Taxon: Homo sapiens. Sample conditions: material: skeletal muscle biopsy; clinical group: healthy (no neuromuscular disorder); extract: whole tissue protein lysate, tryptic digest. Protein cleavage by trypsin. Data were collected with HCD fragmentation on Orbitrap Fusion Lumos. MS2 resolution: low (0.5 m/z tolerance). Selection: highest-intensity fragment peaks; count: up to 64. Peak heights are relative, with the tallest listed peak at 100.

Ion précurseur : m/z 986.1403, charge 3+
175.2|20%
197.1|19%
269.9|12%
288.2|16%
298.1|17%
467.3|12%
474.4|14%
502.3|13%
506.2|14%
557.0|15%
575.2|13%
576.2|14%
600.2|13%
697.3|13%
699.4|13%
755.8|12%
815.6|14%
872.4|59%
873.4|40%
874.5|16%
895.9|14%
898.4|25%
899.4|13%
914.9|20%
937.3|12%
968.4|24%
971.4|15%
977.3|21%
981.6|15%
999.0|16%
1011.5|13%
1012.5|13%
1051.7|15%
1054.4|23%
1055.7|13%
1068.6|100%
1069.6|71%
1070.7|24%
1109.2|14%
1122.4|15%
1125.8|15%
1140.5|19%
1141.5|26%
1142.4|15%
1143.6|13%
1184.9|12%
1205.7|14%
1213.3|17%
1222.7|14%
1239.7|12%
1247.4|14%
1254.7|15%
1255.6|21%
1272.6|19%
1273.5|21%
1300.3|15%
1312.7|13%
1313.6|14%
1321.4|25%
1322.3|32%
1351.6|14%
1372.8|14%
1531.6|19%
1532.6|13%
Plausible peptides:
1. LTTPTYGDLNHLVSATMSGVTTC[+305.0682]LR - doubtful
Measured neutral mass: 2955.399 Da
Interpreted peaks:
mz,ion
175.2,y1
288.2,y2
898.4,y5
1054.4,y7
1141.5,y8
1531.6,y12
872.4,y14 2+
1140.5,y19 2+
1321.4,y22 2+
914.9,y23 3+
197.1,b2-H2O
298.1,b3-H2O
971.4,b19-H2O 2+
1272.6,y21 2+ or y9
899.4,y5 M+1
1142.4,y8 M+1
1532.6,y12 M+1